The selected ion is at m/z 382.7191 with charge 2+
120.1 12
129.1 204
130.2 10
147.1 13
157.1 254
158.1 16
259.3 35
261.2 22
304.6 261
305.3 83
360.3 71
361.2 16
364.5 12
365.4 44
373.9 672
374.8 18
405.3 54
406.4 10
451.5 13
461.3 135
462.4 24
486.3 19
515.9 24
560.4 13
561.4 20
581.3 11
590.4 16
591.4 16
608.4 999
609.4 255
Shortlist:
* GVFTVNK | 99%
Mods: none; Elemental formula: C35H57N9O10; Calculated mass: 763.4228 Da; Precursor mass error: +1.1 ppm; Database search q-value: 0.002; Measured neutral mass: 763.424 Da; Stretches of unproven order: G1-V2
Peak identities: 147.1 (y1), 261.2 (y2), 360.3 (y3), 461.3 (y4), 608.4 (y5), 304.6 (y5(2+)), 157.1 (b2), 405.3 (b4), 129.1 (a2 or y1-H2O), 373.9 (parent-H2O(2+)), 361.2 (y3 iso1), 406.4 (b4 iso1), 462.4 (y4 iso1), 609.4 (y5 iso1)

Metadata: Species in the dataset: Bathymodiolus thermophilus and Bathymodiolus azoricus. Conditions of this sample: material: gill tissue. Cleavage enzyme: trypsin. Fragment tolerance: 0.5 m/z.